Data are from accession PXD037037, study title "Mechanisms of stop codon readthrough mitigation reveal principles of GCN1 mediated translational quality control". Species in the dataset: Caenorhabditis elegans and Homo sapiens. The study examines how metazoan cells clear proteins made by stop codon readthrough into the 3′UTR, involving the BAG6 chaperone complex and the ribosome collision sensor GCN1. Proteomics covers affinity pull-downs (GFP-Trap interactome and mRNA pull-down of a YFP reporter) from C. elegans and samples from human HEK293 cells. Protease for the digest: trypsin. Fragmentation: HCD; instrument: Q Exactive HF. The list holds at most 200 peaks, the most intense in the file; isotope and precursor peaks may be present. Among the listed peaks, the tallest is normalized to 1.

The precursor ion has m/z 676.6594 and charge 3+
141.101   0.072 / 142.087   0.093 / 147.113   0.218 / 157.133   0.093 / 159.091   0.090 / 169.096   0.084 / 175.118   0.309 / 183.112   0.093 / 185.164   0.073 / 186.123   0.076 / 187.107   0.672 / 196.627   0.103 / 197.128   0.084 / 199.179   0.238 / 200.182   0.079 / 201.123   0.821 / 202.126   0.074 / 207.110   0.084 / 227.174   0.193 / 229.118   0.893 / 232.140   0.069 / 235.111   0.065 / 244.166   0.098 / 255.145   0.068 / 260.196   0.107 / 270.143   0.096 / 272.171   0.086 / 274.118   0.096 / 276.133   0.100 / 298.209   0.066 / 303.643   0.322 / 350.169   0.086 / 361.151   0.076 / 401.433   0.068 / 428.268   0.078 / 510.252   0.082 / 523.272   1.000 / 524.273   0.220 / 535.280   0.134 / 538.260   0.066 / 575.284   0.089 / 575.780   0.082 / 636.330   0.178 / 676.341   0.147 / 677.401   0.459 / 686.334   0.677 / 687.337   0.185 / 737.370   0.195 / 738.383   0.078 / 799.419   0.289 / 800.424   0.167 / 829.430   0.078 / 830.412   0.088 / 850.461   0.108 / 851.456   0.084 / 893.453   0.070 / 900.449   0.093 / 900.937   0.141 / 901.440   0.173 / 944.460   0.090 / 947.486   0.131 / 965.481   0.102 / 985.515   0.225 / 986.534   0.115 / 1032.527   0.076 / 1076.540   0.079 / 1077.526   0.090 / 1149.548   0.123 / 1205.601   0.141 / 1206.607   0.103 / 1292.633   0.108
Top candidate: VELC[Carbamidomethyl]SFSGYK[Carboxymethyl]IYPGHGR
Match confidence: 0.75
Annotated peaks: 175.118 y1+, 232.140 y2+, 523.272 y5+, 686.334 y6+, 799.419 y7+, 985.515 y8+, 1205.601 y10+, 1292.633 y11+, 229.118 b2+, 201.123 a2+, 350.169 YK[Carboxymethyl] internal, 361.151 LC[Carbamidomethyl]S internal, 202.126 a2+ M+1, 524.273 y5+ M+1, 687.337 y6+ M+1, 800.424 y7+ M+1, 1206.607 y10+ M+1